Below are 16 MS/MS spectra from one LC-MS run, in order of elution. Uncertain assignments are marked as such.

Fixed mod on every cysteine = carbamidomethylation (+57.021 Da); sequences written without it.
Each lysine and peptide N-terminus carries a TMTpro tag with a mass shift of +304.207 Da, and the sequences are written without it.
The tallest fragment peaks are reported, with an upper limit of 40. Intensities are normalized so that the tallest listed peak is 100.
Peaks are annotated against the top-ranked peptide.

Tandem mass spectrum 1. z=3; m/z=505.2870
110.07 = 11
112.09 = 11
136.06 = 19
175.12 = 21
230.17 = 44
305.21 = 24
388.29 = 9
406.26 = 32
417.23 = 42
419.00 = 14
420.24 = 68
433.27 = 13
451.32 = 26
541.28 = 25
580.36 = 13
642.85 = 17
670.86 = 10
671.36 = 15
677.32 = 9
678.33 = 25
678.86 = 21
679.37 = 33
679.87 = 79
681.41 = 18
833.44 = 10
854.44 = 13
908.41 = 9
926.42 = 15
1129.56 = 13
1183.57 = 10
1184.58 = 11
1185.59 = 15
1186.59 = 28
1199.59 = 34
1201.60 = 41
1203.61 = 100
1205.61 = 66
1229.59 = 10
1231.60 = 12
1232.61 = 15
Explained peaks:
- 451.32: y1 +K
- 580.36: y2 +E
- 681.41: y3 +T
- 433.27: b1 +Q
- 833.44: b4 +RED
- 417.23: b4++
- 112.09: R-NH3 immonium
- 305.21: whole tag
Proposed peptides:
- QREDTEK (0.90)

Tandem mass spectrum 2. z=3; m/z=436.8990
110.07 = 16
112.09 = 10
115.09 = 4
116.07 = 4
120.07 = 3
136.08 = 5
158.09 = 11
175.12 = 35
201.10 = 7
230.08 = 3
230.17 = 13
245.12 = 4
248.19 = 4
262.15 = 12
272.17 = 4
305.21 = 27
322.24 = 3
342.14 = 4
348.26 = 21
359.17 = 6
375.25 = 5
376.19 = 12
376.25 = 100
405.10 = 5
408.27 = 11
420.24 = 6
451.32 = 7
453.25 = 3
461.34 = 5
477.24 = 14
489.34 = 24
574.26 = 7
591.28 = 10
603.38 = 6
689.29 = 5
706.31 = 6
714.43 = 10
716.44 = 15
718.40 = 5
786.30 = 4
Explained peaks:
- 175.12: y1 +R
- 262.15: y2 +S
- 376.19: y3 +N
- 477.24: y4 +T
- 591.28: y5 +N
- 706.31: y6 +D
- 376.25: b1 +A
- 489.34: b2 +I
- 603.38: b3 +N
- 718.40: b4 +D
- 158.09: y1-NH3
- 245.12: y2-NH3
- 359.17: y3-NH3
- 574.26: y5-NH3
- 689.29: y6-NH3
- 348.26: a1
- 461.34: a2
- 230.08: ND internal
- 112.09: R-NH3 immonium
- 305.21: whole tag
Proposed peptides:
- AINDNTNSR (0.99)

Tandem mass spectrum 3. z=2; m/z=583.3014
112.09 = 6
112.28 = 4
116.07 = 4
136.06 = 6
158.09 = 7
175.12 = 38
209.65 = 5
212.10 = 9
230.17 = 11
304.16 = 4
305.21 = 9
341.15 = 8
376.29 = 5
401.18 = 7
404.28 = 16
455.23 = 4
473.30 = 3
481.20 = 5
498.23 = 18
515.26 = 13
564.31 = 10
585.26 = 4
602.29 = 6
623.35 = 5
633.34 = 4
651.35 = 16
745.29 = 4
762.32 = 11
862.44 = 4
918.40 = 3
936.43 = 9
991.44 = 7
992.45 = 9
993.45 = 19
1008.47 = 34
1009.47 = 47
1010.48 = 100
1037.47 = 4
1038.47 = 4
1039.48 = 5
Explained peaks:
- 175.12: y1 +R
- 304.16: y2 +E
- 515.26: y4 +PN
- 602.29: y5 +S
- 762.32: y6 +C
- 404.28: b1 +V
- 564.31: b2 +C
- 651.35: b3 +S
- 862.44: b5 +PN
- 158.09: y1-NH3
- 401.18: y3-NH3
- 498.23: y4-NH3
- 585.26: y5-NH3
- 745.29: y6-NH3
- 633.34: b3-H2O
- 376.29: a1
- 623.35: a3
- 341.15: PNE internal
- 112.09: R-NH3 immonium
- 305.21: whole tag
Proposed peptides:
- VCSPNER (0.99)

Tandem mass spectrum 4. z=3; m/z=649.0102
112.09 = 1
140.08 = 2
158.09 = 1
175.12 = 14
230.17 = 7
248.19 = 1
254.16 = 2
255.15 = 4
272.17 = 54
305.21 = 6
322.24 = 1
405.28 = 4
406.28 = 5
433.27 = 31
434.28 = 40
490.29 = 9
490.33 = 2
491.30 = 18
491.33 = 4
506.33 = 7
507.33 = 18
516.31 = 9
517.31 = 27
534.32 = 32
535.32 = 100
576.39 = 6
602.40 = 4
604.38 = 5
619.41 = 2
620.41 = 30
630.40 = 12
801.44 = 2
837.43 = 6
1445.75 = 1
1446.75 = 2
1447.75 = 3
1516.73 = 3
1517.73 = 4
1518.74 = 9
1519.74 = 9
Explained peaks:
- 175.12: y1 +R
- 272.17: y2 +P
- 433.27: b2 +AG
- 837.43: b15++
- 158.09: y1-NH3
- 254.16: y2-H2O
- 255.15: y2-NH3
- 405.28: a2
- 112.09: R-NH3 immonium
- 305.21: whole tag
Proposed peptides:
- AGATQSNIRPGGGSDPR (0.50)
- AGTAQSNIRPGGGSDPR (0.10)
These differ by one swap of neighbours.

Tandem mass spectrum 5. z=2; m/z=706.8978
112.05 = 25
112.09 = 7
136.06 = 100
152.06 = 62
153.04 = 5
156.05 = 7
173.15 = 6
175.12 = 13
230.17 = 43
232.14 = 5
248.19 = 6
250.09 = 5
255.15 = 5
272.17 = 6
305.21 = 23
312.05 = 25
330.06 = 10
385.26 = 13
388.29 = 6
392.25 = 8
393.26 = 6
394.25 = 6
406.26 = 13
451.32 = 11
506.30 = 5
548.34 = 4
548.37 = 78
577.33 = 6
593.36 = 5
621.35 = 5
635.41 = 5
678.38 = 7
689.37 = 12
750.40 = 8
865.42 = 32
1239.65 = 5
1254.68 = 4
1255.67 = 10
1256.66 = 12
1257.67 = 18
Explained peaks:
- 451.32: y1 +K
- 548.37: y2 +P
- 406.26: b1 +T
- 621.35: b3 +SQ
- 750.40: b4 +E
- 865.42: b5 +D
- 593.36: a3
- 305.21: whole tag
Proposed peptides:
- TSQEDPK (0.95)

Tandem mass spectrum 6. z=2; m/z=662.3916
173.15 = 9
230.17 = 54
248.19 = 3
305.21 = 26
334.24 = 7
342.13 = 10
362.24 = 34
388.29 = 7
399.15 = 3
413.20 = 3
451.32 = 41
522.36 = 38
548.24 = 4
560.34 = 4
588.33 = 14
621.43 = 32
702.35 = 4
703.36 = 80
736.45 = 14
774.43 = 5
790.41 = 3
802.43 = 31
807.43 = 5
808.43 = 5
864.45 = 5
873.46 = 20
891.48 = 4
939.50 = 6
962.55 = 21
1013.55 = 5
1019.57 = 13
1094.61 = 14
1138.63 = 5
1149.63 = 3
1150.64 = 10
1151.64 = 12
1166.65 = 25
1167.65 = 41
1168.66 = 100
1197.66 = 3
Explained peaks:
- 451.32: y1 +K
- 522.36: y2 +A
- 621.43: y3 +V
- 736.45: y4 +D
- 962.55: y6 +PE
- 362.24: b1 +G
- 588.33: b3 +PE
- 703.36: b4 +D
- 802.43: b5 +V
- 873.46: b6 +A
- 334.24: a1
- 560.34: a3
- 774.43: a5
- 342.13: PED internal
- 305.21: whole tag
Proposed peptides:
- GPEDVAK (0.99)

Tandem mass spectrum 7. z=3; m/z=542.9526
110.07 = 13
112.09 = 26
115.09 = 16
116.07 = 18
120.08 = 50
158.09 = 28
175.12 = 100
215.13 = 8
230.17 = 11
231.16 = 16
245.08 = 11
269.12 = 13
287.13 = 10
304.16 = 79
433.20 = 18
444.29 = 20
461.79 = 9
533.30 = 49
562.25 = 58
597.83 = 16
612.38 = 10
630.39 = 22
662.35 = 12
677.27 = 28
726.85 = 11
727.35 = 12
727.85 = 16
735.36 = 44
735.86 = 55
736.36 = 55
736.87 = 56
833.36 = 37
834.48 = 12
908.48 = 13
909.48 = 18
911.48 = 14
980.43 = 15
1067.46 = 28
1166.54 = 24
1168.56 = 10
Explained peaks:
- 175.12: y1 +R
- 304.16: y2 +E
- 433.20: y3 +E
- 562.25: y4 +E
- 677.27: y5 +D
- 833.36: y7 +GV
- 980.43: y8 +F
- 1067.46: y9 +S
- 1166.54: y10 +V
- 231.16: b1++ +R
- 533.30: b7++
- 597.83: b8++ +E
- 662.35: b9++ +E
- 158.09: y1-NH3
- 287.13: y2-NH3
- 630.39: b3-NH3
- 834.48: b5-NH3
- 245.08: DE internal
- 112.09: R-NH3 immonium
- 120.08: F immonium
Proposed peptides:
- RVSFGVDEEER (0.99)

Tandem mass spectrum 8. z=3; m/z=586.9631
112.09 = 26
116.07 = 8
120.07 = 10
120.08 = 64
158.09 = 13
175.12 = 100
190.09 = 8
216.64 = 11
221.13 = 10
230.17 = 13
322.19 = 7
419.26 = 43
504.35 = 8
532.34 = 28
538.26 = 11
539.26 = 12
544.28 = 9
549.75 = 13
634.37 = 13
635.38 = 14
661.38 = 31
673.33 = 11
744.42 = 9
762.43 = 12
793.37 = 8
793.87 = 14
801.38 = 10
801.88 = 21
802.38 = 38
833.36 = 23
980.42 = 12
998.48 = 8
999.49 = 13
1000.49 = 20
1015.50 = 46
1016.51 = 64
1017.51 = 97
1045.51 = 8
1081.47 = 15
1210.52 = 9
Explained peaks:
- 175.12: y1 +R
- 216.64: y3++ +TR
- 549.75: y8++
- 419.26: b1 +N
- 532.34: b2 +L
- 661.38: b3 +E
- 762.43: b4 +T
- 158.09: y1-NH3
- 544.28: y4-NH3
- 673.33: y5-NH3
- 833.36: y6-NH3
- 980.42: y7-NH3
- 1081.47: y8-NH3
- 1210.52: y9-NH3
- 744.42: b4-H2O
- 504.35: a2
- 112.09: R-NH3 immonium
- 120.08: F immonium
Proposed peptides:
- NLETFCEETRR (0.99)

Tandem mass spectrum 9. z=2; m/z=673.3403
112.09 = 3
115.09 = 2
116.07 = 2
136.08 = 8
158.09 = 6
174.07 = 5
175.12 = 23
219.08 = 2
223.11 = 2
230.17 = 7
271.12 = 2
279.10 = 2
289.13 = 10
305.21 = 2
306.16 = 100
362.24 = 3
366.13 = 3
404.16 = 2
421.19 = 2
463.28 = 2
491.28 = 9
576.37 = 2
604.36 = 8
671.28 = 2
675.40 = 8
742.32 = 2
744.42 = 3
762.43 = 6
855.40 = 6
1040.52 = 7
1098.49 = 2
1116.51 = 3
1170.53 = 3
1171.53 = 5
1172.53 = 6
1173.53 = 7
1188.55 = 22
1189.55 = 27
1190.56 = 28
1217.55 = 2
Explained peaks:
- 175.12: y1 +R
- 306.16: y2 +M
- 421.19: y3 +D
- 671.28: y5 +SY
- 742.32: y6 +A
- 855.40: y7 +L
- 362.24: b1 +G
- 491.28: b2 +E
- 604.36: b3 +L
- 675.40: b4 +A
- 762.43: b5 +S
- 1040.52: b7 +YD
- 158.09: y1-NH3
- 289.13: y2-NH3
- 404.16: y3-NH3
- 744.42: b5-H2O
- 463.28: a2
- 576.37: a3
- 279.10: YD internal
- 366.13: SYD internal
- 112.09: R-NH3 immonium
- 136.08: Y immonium
- 305.21: whole tag
Proposed peptides:
- GELASYDMR (0.99)

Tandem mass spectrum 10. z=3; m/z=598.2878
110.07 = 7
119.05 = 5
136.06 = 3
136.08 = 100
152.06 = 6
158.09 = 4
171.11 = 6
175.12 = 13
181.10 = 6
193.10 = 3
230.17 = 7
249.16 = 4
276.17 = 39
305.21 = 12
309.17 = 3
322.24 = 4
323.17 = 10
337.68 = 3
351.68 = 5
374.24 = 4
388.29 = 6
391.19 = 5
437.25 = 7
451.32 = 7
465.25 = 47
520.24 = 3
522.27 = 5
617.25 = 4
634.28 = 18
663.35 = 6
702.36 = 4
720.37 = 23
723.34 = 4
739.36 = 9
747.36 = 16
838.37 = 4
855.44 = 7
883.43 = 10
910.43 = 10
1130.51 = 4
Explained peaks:
- 175.12: y1 +R
- 276.17: y2 +T
- 391.19: y3 +D
- 520.24: y4 +E
- 634.28: y5 +N
- 747.36: y6 +L
- 910.43: y7 +Y
- 1130.51: y9 +GY
- 465.25: b1 +C
- 663.35: b3 +PT
- 720.37: b4 +G
- 883.43: b5 +Y
- 158.09: y1-NH3
- 617.25: y5-NH3
- 702.36: b4-H2O
- 437.25: a1
- 855.44: a5
- 136.08: Y immonium
- 305.21: whole tag
Proposed peptides:
- CPTGYYLNEDTR (0.99)

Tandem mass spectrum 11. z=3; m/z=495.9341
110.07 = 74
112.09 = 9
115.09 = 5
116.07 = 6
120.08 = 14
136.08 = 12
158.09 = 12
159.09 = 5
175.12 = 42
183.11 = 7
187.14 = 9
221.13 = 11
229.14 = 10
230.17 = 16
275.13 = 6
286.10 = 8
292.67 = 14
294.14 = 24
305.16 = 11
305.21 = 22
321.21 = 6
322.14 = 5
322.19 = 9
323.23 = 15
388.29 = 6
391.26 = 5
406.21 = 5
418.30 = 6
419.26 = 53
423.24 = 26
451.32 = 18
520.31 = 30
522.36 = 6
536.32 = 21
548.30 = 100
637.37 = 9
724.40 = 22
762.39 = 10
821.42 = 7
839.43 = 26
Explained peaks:
- 175.12: y1 +R
- 322.19: y2 +F
- 423.24: y3 +T
- 536.32: y4 +L
- 637.37: y5 +T
- 724.40: y6 +S
- 839.43: y7 +D
- 419.26: b1 +N
- 548.30: b2 +E
- 762.39: b4 +VD
- 158.09: y1-NH3
- 305.16: y2-NH3
- 406.21: y3-NH3
- 821.42: y7-H2O
- 391.26: a1
- 520.31: a2
- 112.09: R-NH3 immonium
- 120.08: F immonium
- 305.21: whole tag
Proposed peptides:
- NEVDSTLTFR (0.99)

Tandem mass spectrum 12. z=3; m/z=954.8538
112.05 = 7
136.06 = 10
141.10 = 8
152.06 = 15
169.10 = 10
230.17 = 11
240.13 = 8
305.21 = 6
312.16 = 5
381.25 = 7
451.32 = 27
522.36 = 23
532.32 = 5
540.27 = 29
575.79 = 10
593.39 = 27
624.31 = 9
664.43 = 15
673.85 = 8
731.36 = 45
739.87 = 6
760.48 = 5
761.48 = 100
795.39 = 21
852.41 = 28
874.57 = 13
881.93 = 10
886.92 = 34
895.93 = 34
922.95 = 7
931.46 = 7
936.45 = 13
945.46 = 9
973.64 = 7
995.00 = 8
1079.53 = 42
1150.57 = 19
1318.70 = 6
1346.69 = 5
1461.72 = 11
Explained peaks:
- 451.32: y1 +K
- 522.36: y2 +A
- 593.39: y3 +A
- 664.43: y4 +A
- 761.48: y5 +P
- 381.25: y5++
- 874.57: y6 +I
- 973.64: y7 +V
- 1079.53: b7
- 540.27: b7++
- 1150.57: b8 +A
- 575.79: b8++
- 624.31: b9++ +P
- 1346.69: b10 +V
- 673.85: b10++
- 1461.72: b11 +D
- 731.36: b11++
- 795.39: b12++ +Q
- 852.41: b13++ +N
- 895.93: b14++ +S
- 945.46: b15++ +V
- 995.00: b16++ +V
- 886.92: b14-H2O++
- 936.45: b15-H2O++
- 1318.70: a10
- 141.10: AP-CO internal
- 169.10: AP internal
- 240.13: PAA internal
- 312.16: PVD internal
- 305.21: whole tag
Proposed peptides:
- SREESADAPVDQNSVVIPAAAK (0.99)

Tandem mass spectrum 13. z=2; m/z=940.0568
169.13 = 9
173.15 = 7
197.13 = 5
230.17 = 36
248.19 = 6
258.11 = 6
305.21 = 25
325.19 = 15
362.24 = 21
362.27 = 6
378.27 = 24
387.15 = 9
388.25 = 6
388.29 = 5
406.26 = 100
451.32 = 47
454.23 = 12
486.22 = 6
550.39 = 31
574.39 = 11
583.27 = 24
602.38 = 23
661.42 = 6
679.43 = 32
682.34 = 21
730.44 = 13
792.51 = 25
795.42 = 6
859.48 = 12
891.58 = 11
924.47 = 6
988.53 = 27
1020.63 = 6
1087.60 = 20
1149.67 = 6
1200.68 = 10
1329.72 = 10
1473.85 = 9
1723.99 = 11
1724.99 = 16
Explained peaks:
- 451.32: y1 +K
- 550.39: y2 +V
- 679.43: y3 +E
- 792.51: y4 +I
- 891.58: y5 +V
- 1020.63: y6 +E
- 1149.67: y7 +E
- 1473.85: y10 +PVQ
- 406.26: b1 +T
- 602.38: b3 +PV
- 730.44: b4 +Q
- 859.48: b5 +E
- 988.53: b6 +E
- 1087.60: b7 +V
- 1200.68: b8 +I
- 1329.72: b9 +E
- 661.42: y3-H2O
- 378.27: a1
- 574.39: a3
- 169.13: PV-CO internal
- 197.13: PV internal
- 258.11: QE internal
- 325.19: PVQ internal
- 387.15: QEE internal
- 454.23: PVQE internal
- 486.22: VQEE internal
- 583.27: PVQEE internal
- 682.34: PVQEEV internal
- 305.21: whole tag
Proposed peptides:
- TPVQEEVIEVK (0.99)

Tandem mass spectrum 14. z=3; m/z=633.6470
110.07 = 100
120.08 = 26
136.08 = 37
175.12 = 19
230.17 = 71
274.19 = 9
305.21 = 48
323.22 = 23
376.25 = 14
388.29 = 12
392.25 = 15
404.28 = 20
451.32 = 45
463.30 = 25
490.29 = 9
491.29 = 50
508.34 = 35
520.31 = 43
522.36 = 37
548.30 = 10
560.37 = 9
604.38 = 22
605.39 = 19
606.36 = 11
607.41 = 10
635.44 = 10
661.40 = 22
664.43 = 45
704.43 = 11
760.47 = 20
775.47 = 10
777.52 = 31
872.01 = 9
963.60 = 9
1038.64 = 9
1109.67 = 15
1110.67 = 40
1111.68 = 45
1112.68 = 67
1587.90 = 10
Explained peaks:
- 175.12: y1 +R
- 548.30: b2 +QD
- 520.31: a2
- 305.21: whole tag
Proposed peptides:
- QDLSEAMSMGELQR (0.60)

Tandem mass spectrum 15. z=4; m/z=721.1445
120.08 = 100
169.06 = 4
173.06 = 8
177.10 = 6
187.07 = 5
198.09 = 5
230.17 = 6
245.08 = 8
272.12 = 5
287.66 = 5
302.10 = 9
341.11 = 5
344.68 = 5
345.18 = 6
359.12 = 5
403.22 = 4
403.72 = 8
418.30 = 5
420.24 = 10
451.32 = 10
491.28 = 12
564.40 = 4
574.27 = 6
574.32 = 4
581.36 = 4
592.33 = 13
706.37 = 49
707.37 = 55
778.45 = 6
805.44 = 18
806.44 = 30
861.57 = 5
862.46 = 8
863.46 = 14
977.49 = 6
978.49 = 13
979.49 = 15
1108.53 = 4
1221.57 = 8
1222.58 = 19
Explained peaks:
- 451.32: y1 +K
- 564.40: y2 +L
- 120.08: F immonium
Proposed peptides:
- SLDQEIARPLENENQEFLK (0.60)

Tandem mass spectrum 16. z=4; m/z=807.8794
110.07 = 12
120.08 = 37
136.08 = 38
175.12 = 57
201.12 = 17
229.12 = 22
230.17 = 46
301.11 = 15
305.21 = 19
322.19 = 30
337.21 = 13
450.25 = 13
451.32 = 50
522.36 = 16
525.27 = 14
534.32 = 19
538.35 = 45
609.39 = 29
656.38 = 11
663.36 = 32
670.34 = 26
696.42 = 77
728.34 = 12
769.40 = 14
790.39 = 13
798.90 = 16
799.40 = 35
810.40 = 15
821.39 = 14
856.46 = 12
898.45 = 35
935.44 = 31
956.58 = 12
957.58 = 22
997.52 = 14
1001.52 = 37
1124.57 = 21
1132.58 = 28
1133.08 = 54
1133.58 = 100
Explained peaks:
- 175.12: y1 +R
- 790.39: y7
- 670.34: b3 +YSD
- 769.40: b4 +V
- 898.45: b5 +E
- 997.52: b6 +V
- 120.08: F immonium
- 136.08: Y immonium
- 305.21: whole tag
Proposed peptides:
- YSDVEVPASVTGYSFASDGDSGTCSPLR (0.60)

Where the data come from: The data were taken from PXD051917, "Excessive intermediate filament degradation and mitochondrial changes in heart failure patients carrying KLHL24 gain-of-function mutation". Origin (species): Homo sapiens. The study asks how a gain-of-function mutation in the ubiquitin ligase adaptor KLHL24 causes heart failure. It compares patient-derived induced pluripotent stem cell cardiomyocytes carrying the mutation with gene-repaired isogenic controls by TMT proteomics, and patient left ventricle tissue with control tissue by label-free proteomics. The protease here was trypsin. The fragmentation method was HCD, and the measurements were made on Orbitrap Exploris 480.